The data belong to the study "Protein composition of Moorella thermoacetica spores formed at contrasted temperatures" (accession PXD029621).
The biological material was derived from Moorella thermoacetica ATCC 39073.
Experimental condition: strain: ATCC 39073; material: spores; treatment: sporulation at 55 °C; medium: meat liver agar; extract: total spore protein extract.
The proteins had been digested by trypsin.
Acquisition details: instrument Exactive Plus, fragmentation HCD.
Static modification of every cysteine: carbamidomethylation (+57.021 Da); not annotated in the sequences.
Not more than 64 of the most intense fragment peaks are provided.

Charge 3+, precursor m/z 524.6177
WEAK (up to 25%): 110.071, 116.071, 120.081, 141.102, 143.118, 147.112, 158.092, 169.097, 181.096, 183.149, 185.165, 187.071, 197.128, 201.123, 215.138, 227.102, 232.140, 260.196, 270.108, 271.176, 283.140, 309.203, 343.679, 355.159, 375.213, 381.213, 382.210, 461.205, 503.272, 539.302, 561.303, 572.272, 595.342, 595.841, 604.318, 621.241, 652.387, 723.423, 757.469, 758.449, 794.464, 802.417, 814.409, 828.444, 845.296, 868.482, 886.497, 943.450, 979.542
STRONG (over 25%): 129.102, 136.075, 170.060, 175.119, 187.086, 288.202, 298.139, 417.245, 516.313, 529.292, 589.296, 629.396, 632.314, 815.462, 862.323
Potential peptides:
1. KYPEAPAGELVELR, probability 99%
Mods: none; Explained intensity: 39%; Backbone bonds with an ion: 9 of 13; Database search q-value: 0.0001; Precursor neutral mass: 1570.831 Da; Order not shown by the fragments: K1-A5
Fragment ions: 136.075 = Y immonium | 158.092 = y1-NH3 | 175.119 = y1 | 271.176 = y2-NH3 | 288.202 = y2 | 298.139 = int PEA | 343.679 = b6++ | 355.159 = int PAGE | 417.245 = y3 | 461.205 = int YPEA | 516.313 = y4 | 561.303 = a5 | 572.272 = b5-NH3 | 589.296 = b5 | 629.396 = y5 | 814.409 = b8 | 815.462 = y7 | 868.482 = y8-H2O | 886.497 = y8 | 943.450 = b9